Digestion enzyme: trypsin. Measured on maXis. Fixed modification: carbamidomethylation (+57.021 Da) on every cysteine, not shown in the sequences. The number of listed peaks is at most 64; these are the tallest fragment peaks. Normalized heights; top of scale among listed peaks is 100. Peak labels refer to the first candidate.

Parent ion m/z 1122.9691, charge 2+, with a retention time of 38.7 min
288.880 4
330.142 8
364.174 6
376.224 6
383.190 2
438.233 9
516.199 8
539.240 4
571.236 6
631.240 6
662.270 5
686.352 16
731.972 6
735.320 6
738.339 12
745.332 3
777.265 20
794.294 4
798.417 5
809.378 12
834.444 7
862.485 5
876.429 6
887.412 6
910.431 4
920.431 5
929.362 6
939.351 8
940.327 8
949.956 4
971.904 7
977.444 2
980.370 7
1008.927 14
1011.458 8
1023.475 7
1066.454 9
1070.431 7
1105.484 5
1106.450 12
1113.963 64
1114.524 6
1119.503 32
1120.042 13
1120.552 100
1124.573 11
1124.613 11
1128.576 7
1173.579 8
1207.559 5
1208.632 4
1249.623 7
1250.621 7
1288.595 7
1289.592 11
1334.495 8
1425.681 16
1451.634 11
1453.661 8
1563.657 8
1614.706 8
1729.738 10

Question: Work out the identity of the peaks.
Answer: 438.233 is y4; 738.339 is y7 +AND; 809.378 is y8 +A; 910.431 is y9 +T; 1011.458 is y10 +T; 1288.595 is y12 +YN; 1451.634 is y13 +Y; 1614.706 is y14 +Y; 1729.738 is y15 +D; 1008.927 is y18^2 +TGE; 330.142 is b3 +NNT; 516.199 is b5 +GE; 631.240 is b6 +D; 794.294 is b7 +Y; 777.265 is b7-17; 939.351 is b8-18; 940.327 is b8-17; 1113.963 is prec-18^2; 1289.592 is y12 M+1

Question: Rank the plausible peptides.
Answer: NNTGEDYYYNTTAANDGFSK
Assignment confidence: firm
Not ruled out: none close

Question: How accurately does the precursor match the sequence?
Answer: The expected m/z is 1122.9694, making the error -0.3 ppm.